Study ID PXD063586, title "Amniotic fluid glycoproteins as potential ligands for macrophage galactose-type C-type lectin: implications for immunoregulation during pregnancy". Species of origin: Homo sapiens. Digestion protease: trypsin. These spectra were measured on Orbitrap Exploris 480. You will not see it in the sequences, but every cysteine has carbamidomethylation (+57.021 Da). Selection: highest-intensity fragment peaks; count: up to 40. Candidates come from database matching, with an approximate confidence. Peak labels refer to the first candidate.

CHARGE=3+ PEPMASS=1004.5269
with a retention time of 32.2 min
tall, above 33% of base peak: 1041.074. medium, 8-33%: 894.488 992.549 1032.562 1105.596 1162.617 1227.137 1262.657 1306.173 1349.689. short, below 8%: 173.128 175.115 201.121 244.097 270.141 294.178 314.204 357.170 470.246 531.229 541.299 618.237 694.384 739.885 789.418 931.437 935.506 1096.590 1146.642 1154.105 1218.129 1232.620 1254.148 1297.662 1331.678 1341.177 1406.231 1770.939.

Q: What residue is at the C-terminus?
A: The residue is arginine (R).

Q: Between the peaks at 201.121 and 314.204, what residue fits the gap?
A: The separation is 113.083, consistent with leucine or isoleucine (L/I) at residue mass 113.084.

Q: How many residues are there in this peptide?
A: 27 amino acid residues.

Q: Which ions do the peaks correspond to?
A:
935.506 → y8
739.885 → y12^2
789.418 → y13^2 +V
894.488 → y15^2 +PL
992.549 → y17^2 +PV
1041.074 → y18^2 +P
1105.596 → y19^2 +E
1162.617 → y20^2 +N
1227.137 → y21^2 +E
1262.657 → y22^2 +A
1306.173 → y23^2 +S
1349.689 → y24^2 +S
1406.231 → y25^2 +L
201.121 → b2 +SL
314.204 → b3 +L
931.437 → b9
1770.939 → y15-17
1032.562 → y18-17^2
1096.590 → y19-18^2
1154.105 → y20-17^2
1218.129 → y21-18^2
1254.148 → y22-17^2
1297.662 → y23-17^2
1341.177 → y24-17^2
541.299 → b6-18
173.128 → a2

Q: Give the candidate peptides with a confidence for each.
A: SLLSSAENEPPVPLVSNWRPPQPINNR
Est. probability: 0.99

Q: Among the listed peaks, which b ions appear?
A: b2, b3 and b9.

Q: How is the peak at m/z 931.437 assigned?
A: m/z 931.437 represents b9, namely the first 9 residues (SLLSSAENE), charge 1+.